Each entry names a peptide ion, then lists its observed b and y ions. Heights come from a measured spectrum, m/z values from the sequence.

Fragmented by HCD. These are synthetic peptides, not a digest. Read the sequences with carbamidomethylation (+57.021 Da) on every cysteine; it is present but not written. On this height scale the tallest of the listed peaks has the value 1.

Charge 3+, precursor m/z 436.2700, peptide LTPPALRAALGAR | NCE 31
175.12/0.09 <y1>
215.14/0.10 <b2>
303.18/0.01 <y3>
414.26/0.01 <y8^2>
416.26/0.01 <y4>
446.27/0.01 <b9^2>
449.78/0.07 <y9^2>
487.30/0.01 <y5>
498.31/0.83 <y10^2>
546.84/1.00 <y11^2>
558.34/0.01 <y6>
597.36/0.05 <y12^2>

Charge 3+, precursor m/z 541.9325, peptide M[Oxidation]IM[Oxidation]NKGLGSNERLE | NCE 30
148.06/0.11 <y1>
261.13/0.16 <b2>
325.65/0.01 <b5^2>
330.67/0.05 <y5^2>
354.16/0.08 <b6^2>
374.19/0.06 <y6^2>
402.70/0.07 <y7^2>
408.16/0.06 <b3>
410.71/0.03 <b7^2>
417.25/0.12 <y3>
439.22/0.03 <b8^2>
459.24/0.04 <y8^2>
482.73/0.02 <b9^2>
487.75/0.01 <y9^2>
522.21/0.02 <b4>
539.75/0.01 <b10^2>
546.29/0.22 <y4>
551.80/0.11 <y10^2>
608.82/0.24 <y11^2>
660.33/0.31 <y5>
682.33/1.00 <b12^2>
682.34/1.00 <y12^2>
707.32/0.17 <b6>
738.87/0.18 <b13^2>
738.88/0.18 <y13^2>
747.36/0.22 <y6>
804.38/0.65 <y7>
820.41/0.04 <b7>
877.43/0.02 <b8>
917.47/0.07 <y8>
964.46/0.01 <b9>
974.49/0.15 <y9>
1102.59/0.02 <y10>
1216.63/0.01 <y11>

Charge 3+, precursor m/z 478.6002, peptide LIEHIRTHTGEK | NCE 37
147.11/1.00 <y1>
276.16/0.27 <y2>
333.18/0.16 <y3>
434.22/0.27 <y4>
539.79/0.24 <y9^2>
604.31/0.30 <y10^2>
660.85/0.11 <y11^2>
672.33/0.12 <y6>

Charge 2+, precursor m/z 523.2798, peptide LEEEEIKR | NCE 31
175.12/0.14 <y1>
243.13/0.44 <b2>
273.17/0.01 <y4^2>
303.21/0.07 <y2>
337.70/0.02 <y5^2>
372.18/0.06 <b3>
402.22/0.15 <y6^2>
416.30/0.11 <y3>
466.74/0.21 <y7^2>
501.22/0.03 <b4>
545.34/0.18 <y4>
630.26/0.02 <b5>
674.38/0.30 <y5>
743.35/0.01 <b6>
803.43/1.00 <y6>
871.44/0.01 <b7>
932.47/0.33 <y7>

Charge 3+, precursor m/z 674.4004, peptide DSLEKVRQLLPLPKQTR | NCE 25
175.12/0.07 <y1>
203.07/0.04 <b2>
315.19/0.10 <y5^2>
316.15/0.04 <b3>
420.26/0.45 <y7^2>
445.19/0.08 <b4>
476.80/0.04 <y8^2>
478.76/0.03 <b8^2>
535.30/0.18 <b9^2>
591.85/1.00 <b10^2>
629.37/0.42 <y5>
640.37/0.13 <b11^2>
675.42/0.07 <y11^2>
696.91/0.32 <b12^2>
724.96/0.09 <y12^2>
742.46/0.05 <y6>
789.00/0.09 <y13^2>
839.51/0.97 <y7>
853.53/0.13 <y14^2>
1182.68/0.16 <b10>

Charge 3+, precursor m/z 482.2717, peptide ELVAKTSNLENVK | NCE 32
147.11/1.00 <y1>
243.13/0.30 <b2>
246.18/0.09 <y2>
360.22/0.39 <y3>
489.27/0.54 <y4>
516.79/0.77 <y9^2>
543.30/0.08 <b10^2>
552.31/0.76 <y10^2>
601.84/0.44 <y11^2>
602.35/0.53 <y5>
716.39/0.22 <y6>
803.43/0.44 <y7>
904.47/0.92 <y8>
1032.57/0.08 <y9>